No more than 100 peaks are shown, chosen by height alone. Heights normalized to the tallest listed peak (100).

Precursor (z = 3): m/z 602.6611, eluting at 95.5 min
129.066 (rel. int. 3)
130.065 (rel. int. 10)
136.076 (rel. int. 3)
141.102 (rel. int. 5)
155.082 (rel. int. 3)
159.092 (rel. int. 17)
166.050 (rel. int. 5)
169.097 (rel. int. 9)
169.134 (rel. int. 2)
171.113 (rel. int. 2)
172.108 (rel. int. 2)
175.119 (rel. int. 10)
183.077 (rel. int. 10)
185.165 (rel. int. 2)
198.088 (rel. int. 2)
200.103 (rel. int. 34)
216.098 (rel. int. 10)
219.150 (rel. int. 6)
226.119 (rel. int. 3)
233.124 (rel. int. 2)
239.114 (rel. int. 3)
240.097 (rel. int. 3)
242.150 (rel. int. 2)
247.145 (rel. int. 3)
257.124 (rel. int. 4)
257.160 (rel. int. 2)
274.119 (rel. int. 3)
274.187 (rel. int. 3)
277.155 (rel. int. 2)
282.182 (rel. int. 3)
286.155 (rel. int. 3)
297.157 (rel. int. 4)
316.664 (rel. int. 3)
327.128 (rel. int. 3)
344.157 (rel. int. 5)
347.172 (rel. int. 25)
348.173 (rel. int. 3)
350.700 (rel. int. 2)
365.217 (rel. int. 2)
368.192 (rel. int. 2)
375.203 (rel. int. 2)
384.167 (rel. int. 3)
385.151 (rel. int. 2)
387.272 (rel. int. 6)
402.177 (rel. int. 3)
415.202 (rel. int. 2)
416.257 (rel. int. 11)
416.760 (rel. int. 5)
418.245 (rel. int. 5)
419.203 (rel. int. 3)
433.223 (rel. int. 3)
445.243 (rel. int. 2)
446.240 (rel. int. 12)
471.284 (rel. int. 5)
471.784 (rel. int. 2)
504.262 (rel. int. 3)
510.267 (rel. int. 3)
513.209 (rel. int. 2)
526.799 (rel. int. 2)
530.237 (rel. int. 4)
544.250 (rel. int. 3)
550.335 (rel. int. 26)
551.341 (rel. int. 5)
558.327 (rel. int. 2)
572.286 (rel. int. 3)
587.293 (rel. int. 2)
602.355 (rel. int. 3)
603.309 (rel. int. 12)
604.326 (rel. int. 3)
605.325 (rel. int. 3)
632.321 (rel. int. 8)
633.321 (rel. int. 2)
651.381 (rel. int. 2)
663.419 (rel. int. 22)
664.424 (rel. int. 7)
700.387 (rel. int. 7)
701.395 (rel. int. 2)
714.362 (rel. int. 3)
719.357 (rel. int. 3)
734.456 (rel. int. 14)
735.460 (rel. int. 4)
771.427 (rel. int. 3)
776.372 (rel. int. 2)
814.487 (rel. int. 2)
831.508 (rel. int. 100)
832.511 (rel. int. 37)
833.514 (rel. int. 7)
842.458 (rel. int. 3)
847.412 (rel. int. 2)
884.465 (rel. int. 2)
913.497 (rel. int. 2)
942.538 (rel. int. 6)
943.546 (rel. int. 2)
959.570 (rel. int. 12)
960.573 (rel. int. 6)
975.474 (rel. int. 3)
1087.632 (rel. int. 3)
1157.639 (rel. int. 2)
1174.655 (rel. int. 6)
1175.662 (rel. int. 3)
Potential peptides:
1. AQFVWSQQPAIYLVR, almost certain, 99%
PTMs: none; Chemical formula: C86H128N22O21; Bonds covered: 13 of 14; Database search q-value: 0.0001; Protein match: Methanol oxidation system protein MoxJ (moxJ, A0ABX6EKQ6); Residues: 88-102
Fragment matches: 175.119 y1; 274.187 y2; 387.272 y3; 550.335 y4; 663.419 y5; 734.456 y6; 831.508 y7; 416.257 y7(2+); 959.570 y8; 1087.632 y9; 1174.655 y10; 200.103 b2; 347.172 b3; 446.240 b4; 632.321 b5; 719.357 b6; 847.412 b7; 975.474 b8; 257.160 y2-17; 814.487 y7-17; 942.538 y8-17; 1157.639 y10-17; 183.077 b2-17; 172.108 a2; 418.245 a4; 604.326 a5; 141.102 int(PA-28); 169.097 int(PA); 198.088 int(SQ-18); 216.098 int(SQ); 219.150 int(FV-28); 226.119 int(QP); 247.145 int(FV); 257.124 int(QQ); 274.119 int(WS); 277.155 int(IY); 282.182 int(PAI); 286.155 int(VW); 297.157 int(QPA); 344.157 int(SQQ); 375.203 int(QFV); 384.167 int(WSQ-18); 402.177 int(WSQ); 433.223 int(FVW); 445.243 int(PAIY); 530.237 int(WSQQ); 558.327 int(PAIYL); 136.076 imm Y; 159.092 imm W; 348.173 b3 isotope; 416.760 y7(2+) isotope; 551.341 y4 isotope; 633.321 b5 isotope; 664.424 y5 isotope; 735.460 y6 isotope; 832.511 y7 isotope; 833.514 y7 2nd isotope; 943.546 y8-17 isotope; 960.573 y8 isotope; 1175.662 y10 isotope

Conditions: Material from Methylocystis hydrogenophila was analysed. The protease used was trypsin. For these measurements the instrument was Q Exactive.